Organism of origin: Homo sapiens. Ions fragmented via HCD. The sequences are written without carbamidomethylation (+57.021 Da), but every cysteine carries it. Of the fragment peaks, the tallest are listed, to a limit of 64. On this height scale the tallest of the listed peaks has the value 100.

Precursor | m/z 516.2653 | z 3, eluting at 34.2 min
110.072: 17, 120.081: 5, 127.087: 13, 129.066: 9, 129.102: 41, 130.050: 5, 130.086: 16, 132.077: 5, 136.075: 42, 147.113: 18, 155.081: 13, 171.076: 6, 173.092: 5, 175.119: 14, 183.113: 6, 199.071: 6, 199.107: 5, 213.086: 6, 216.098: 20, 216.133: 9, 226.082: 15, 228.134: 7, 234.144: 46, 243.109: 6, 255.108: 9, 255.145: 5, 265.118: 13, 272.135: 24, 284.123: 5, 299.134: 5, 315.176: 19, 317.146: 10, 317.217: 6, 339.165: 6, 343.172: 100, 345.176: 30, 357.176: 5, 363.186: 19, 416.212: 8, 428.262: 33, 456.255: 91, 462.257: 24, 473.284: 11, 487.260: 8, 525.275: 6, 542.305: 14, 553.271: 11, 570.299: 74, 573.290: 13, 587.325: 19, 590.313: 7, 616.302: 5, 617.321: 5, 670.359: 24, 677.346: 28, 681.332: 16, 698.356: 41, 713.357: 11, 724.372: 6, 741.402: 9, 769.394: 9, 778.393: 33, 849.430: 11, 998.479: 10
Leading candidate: RDALNQATSQVESK, almost certain
Modified residues: none | Formula: C62H107N21O25 | Bond coverage: 12 of 13 | Protein: Ribosome-binding protein 1 (RRBP1, Q9P2E9) | Position in protein: 806-819 | Residues whose order the peaks leave open: R1-D2
Annotation:
- y1-H2O, 129.102
- y1-NH3, 130.086
- y1, 147.113
- y3-H2O++, 173.092
- int SQ, 216.098
- y2-H2O, 216.133
- int LN, 228.134
- y2, 234.144
- int NQ, 243.109
- b2-NH3, 255.108
- b2, 272.135
- int TSQ-H2O, 299.134
- a3, 315.176
- int TSQ, 317.146
- int QVE-H2O, 339.165
- b3, 343.172
- y3-H2O, 345.176
- int QVE, 357.176
- y3, 363.186
- y8-H2O++, 416.212
- a4, 428.262
- b4, 456.255
- y4, 462.257
- a5, 542.305
- b5-NH3, 553.271
- b5, 570.299
- y5-NH3, 573.290
- y5, 590.313
- a6, 670.359
- y6, 677.346
- b6-NH3, 681.332
- b6, 698.356
- a7, 741.402
- b7, 769.394
- y7, 778.393
- y8, 849.430